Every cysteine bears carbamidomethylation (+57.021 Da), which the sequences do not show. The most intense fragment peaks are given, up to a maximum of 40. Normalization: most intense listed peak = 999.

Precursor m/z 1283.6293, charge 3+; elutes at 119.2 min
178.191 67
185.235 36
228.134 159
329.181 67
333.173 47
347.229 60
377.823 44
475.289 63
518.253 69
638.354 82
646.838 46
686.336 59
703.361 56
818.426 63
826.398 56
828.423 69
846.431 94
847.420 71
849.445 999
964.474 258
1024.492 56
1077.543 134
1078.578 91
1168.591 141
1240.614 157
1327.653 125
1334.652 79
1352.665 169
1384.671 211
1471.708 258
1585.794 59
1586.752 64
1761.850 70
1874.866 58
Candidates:
1. VQTPPWHPPGAPSPGLLQDSDSLSGSYLDPNYQSIK 90%
Modified residues: none
Mass error: -0.8 ppm
Intensity explained: 79%
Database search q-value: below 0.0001
Protein match: Myelin regulatory factor (MYRF, Q9Y2G1)
Position in protein: 317-352
Observed mass: 3847.866 Da
Order taken from the database: V1-Q2, P4-H7, P8-A11, P12-S13, P14-L23, P30-N31, S34-K36
Peak annotations:
228.13 → b2
329.18 → b3
347.23 → y3
475.29 → y4
518.25 → internal PPWH
638.35 → y5
818.43 → a7
828.42 → b7-H2O
846.43 → b7
849.45 → y7
964.47 → y8
1077.54 → y9
1168.59 → b11
1240.61 → y10
1327.65 → y11
1334.65 → b13-H2O
1352.67 → b13
1384.67 → y12
1471.71 → y13

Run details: The material is from Homo sapiens. Experimental condition: material: retinal pigment epithelium, organelle-enriched fraction; clinical group: no AMD (Minnesota Grading System stage 1). Protein digestion was performed with trypsin. Mass spectrometer: Orbitrap Fusion Lumos.